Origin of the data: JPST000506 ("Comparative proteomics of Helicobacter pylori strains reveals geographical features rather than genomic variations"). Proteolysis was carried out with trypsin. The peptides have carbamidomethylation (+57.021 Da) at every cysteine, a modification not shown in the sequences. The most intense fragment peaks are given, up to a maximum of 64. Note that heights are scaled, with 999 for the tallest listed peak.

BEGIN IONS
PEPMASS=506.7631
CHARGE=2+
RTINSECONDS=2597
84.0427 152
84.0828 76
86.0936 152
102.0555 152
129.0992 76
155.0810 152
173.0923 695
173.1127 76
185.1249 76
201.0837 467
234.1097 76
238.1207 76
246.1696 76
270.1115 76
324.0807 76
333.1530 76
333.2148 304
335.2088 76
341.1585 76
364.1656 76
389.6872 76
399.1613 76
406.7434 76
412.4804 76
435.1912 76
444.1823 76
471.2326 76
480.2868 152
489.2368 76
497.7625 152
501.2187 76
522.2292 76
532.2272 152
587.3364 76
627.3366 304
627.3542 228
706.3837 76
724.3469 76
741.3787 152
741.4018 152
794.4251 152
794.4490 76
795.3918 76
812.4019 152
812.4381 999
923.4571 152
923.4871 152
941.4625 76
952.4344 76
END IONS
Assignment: AEANFFSVK
Probability correct: 99%
Not ruled out: none in contention
Elemental formula: C47H69N11O14; Error: +9.0 ppm; Share of listed intensity explained: 53%; Bond coverage: 6 of 8; Species: Helicobacter pylori; Residues the ladder does not order: S7-K9
Fragment assignments:
mz,ion
333.2148,y3
480.2868,y4
627.3542,y5
741.4018,y6
812.4381,y7
941.4625,y8
471.2326,y8^2
201.0837,b2
794.4251,y7-H2O
795.3918,y7-NH3
923.4571,y8-H2O
173.0923,a2
497.7625,p-H2O^2
102.0555,imm. E